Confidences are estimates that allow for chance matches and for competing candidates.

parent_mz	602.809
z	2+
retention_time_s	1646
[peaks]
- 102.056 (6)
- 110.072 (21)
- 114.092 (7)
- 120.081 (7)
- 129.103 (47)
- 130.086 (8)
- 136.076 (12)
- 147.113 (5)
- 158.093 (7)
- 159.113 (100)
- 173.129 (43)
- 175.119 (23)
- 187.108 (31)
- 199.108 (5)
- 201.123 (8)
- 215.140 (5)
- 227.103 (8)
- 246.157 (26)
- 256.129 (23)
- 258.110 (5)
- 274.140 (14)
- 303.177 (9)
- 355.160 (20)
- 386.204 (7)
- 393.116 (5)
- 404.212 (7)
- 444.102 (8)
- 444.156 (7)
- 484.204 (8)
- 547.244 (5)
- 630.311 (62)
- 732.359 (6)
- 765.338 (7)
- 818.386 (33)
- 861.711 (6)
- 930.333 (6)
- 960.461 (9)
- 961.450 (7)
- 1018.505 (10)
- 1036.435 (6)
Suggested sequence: SVSISTPEQEK
Assignment confidence: 99%
Elemental formula: C50H85N13O21
Theoretical neutral mass: 1203.5983 Da
Matched intensity: 71%
Backbone bonds with an ion: 6 of 10
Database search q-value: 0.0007
Neutral mass: 1203.603 Da
Order not shown by the fragments: S1-V2, S5-T6, P7-E8, Q9-E10
Fragment annotation:
a2: 159.113
y5: 630.311
y1-18: 129.103
internal-SI-28: 173.129
y7: 818.386
b2: 187.108
b3-18: 256.129
internal-PEQ: 355.160
b3: 274.140
y9: 1018.505
internal-SI: 201.123
internal-PEQE: 484.204
y1-17: 130.086
internal-PE: 227.103
y3: 404.212
y3-18: 386.204
immonium E: 102.056
internal-EQ: 258.110
internal-TP: 199.108
y1: 147.113

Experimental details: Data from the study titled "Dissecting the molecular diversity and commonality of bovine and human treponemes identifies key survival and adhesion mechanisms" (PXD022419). Sample conditions: material: cell pellet. Digestion of the proteins employed trypsin. Analysis was carried out on Q Exactive.